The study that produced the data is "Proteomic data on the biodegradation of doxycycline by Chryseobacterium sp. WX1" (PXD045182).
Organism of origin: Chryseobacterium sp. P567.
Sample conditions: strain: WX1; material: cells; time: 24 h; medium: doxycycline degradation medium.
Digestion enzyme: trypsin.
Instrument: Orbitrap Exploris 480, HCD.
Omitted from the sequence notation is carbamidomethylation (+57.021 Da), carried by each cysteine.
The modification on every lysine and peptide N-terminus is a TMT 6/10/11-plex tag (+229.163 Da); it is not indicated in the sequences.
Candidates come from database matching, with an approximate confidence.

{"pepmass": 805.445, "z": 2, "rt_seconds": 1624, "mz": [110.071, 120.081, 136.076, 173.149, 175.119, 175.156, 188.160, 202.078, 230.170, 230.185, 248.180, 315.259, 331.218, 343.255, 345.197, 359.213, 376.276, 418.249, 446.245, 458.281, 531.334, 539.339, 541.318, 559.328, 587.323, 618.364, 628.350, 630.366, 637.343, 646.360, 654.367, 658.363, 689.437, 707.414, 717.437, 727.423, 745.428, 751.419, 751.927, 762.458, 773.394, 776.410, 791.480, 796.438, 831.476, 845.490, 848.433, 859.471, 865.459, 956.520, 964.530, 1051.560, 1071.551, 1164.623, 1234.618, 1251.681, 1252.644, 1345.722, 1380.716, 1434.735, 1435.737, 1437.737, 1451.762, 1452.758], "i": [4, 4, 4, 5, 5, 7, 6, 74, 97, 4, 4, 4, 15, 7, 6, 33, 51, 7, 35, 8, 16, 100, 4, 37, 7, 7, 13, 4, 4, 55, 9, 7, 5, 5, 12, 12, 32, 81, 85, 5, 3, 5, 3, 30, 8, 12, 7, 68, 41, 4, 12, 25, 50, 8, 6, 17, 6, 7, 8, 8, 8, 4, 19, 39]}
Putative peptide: ESLSVNPDYK
ID confidence: very strong, 99%
PTMs: only the fixed ones; Formula: C66[13C]8H118N14[15N]2O23; Explained intensity: 70%; Backbone bonds with an ion: 9 of 9; Neutral mass: 1608.875 Da
Assigned peaks: y2 (539.339), cleaved tag (230.170), y4 (751.419), b6 (859.471), b4 (646.360), y1 (376.276), b8 (1071.551), y5 (865.459), b3 (559.328), b2 (446.245), b1 (359.213), b5 (745.428), precursor-H2O^2+ (796.438), y7 (1051.560), y9 (1251.681), a3 (531.334), a1 (331.218), b4-H2O (628.350), y6 (964.530), a5 (717.437), b5-H2O (727.423), y3 (654.367), a6 (831.476), y5-NH3 (848.433), a2 (418.249), a4 (618.364), b9 (1234.618), Y immonium (136.076), b3-H2O (541.318), y3-NH3 (637.343), b7 (956.520)